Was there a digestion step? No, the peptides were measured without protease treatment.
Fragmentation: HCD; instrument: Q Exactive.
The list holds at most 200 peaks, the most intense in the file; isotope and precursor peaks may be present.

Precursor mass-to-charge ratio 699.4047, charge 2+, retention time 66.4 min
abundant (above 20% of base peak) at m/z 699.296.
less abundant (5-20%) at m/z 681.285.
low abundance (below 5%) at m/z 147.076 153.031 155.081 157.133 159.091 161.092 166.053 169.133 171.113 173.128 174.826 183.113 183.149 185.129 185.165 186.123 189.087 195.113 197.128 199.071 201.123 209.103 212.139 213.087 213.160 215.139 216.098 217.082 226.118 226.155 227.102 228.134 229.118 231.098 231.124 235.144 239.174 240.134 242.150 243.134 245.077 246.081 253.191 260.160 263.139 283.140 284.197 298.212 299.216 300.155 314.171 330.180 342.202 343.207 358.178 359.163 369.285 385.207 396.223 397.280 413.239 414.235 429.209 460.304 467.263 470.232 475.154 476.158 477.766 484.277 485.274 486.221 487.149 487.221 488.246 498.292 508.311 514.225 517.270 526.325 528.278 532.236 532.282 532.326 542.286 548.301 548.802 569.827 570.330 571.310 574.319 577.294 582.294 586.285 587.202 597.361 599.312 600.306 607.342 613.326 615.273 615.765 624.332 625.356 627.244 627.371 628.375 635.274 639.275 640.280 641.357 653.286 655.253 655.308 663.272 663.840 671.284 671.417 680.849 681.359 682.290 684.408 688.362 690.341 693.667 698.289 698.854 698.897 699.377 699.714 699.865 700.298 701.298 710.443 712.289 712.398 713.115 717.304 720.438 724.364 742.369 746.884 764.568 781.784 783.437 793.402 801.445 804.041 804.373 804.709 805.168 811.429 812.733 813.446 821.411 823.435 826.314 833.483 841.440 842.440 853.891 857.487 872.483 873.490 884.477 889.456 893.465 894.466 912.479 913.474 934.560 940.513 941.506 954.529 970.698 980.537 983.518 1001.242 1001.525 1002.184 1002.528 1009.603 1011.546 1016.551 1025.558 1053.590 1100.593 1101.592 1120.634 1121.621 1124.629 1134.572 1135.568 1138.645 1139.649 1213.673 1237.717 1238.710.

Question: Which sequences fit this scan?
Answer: LAIVEALNGKEVAA
How sure: confident, 99%

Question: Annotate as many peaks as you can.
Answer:
a2 157.133
y2 161.092
b2 185.129
y3-18 242.150
y3 260.160
internal AIV 284.197
b3 298.212
b3 iso1 299.216
internal VEA 300.155
internal EAL 314.171
internal IVE 342.202
a4 369.285
b4 397.280
internal AIVE 413.239
internal GKEV 414.235
internal NGKE 429.209
b5-18 508.311
b5 526.325
y11-17^2+ 542.286
b11^2+ 569.827
b11^2+ iso1 570.330
y6 574.319
b6 597.361
y12^2+ 607.342
y7 688.362
b7 710.443
y8-18 783.437
y8 801.445
y9 872.483
y9 iso1 873.490
y10-18 983.518
y10 1001.525
y10 iso1 1002.528
b10 1009.603
y11 1100.593
y11 iso1 1101.592
b11-18 1120.634
b11-17 1121.621
b11 1138.645
b11 iso1 1139.649
y12 1213.673
b12 1237.717
b12 iso1 1238.710

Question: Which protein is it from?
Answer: Parkinson disease protein 7 (PARK7, Q99497), residues 166 to 179.

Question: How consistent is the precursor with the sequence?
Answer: +1.6 ppm, based on a calculated m/z of 699.4036.

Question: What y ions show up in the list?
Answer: y2, y3, y6, y7, y8, y9, y10, y11 and y12.

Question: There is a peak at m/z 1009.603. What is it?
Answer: m/z 1009.603 is labelled b10, which refers to the first 10 residues (LAIVEALNGK), charge 1+.